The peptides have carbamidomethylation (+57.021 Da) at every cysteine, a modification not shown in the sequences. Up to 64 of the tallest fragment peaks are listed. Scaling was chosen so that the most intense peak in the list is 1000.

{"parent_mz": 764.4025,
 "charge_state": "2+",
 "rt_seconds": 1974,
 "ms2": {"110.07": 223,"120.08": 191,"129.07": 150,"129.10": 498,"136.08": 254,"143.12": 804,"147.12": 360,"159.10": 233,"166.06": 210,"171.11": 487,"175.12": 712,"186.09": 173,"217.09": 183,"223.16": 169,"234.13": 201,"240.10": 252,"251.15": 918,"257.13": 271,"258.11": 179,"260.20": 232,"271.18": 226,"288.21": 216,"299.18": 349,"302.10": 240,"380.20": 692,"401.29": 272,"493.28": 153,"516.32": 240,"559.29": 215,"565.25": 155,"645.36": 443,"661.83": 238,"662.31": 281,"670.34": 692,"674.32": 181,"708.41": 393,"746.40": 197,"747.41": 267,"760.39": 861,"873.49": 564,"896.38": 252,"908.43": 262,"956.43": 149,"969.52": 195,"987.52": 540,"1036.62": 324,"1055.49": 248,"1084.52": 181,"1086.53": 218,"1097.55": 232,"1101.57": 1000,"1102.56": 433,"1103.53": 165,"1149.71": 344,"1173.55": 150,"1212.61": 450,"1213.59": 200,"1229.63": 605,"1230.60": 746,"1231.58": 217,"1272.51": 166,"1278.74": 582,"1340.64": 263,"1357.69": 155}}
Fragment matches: y1 = 175.12, y2 = 288.21, y3 = 401.29, y4 = 516.32, y5 = 645.36, y6 = 760.39, y8 = 987.52, y9 = 1101.57, y10 = 1229.63, y11 = 1357.69, b2 = 171.11, b3 = 299.18, y8-H2O = 969.52, y10-NH3 = 1212.61, y11-H2O²⁺ = 670.34, a2 = 143.12, a3 = 271.18
Possible peptides:
1) AVQQNNLDEDLIR [high, 99%]
Theoretical neutral mass: 1526.7689 Da
Backbone bonds with an ion: 10 of 12
From protein: Ubiquitin-like modifier-activating enzyme 1 (UBA1, P22314)
Taxon: Homo sapiens
Cleavage: one end was not made by the enzyme
Residues whose order the peaks leave open: A1-V2, N6-L7

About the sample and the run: The material is from Homo sapiens. Protease for the digest: trypsin. Instrument: Q Exactive, HCD.